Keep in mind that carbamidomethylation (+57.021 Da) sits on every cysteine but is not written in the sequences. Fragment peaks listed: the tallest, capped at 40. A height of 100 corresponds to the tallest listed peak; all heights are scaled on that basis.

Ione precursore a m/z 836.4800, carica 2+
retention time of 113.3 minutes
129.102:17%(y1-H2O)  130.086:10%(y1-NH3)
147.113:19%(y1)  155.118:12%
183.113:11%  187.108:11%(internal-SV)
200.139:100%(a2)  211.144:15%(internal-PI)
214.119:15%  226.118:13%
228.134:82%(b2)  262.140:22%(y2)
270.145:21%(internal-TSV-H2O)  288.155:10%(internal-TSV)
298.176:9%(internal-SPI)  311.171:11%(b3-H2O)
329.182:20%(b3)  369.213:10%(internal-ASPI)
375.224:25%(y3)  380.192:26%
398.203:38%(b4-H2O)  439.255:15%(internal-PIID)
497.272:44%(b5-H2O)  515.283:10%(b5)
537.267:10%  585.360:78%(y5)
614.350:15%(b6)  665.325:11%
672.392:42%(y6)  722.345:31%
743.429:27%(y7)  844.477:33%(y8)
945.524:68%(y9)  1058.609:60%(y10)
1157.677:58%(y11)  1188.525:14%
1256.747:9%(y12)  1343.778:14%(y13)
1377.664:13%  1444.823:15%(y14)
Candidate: NITSVVLTTASPIIDK (0.99)
Mods: none
Monoisotopic mass: 1670.9455 Da
Error: -0.0 ppm
Explained intensity: 85%
Bond coverage: 13 of 15
Source protein: Perilipin (plin2, A0A8C4I1R3)
Species: Dicentrarchus labrax
Residues whose order the peaks leave open: N1-I2, P12-I13
Another precursor seems to contribute: GSDCGIVNVNIPTSGAEIGGAFGGEK (3+), giving y5 537.267, y7 665.325, y8 722.345, y15 1377.664

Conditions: This one is from Dicentrarchus labrax. Recorded for this sample: material: liver; time: 85 days of feeding. Proteolysis: trypsin. For these measurements the instrument was Q Exactive.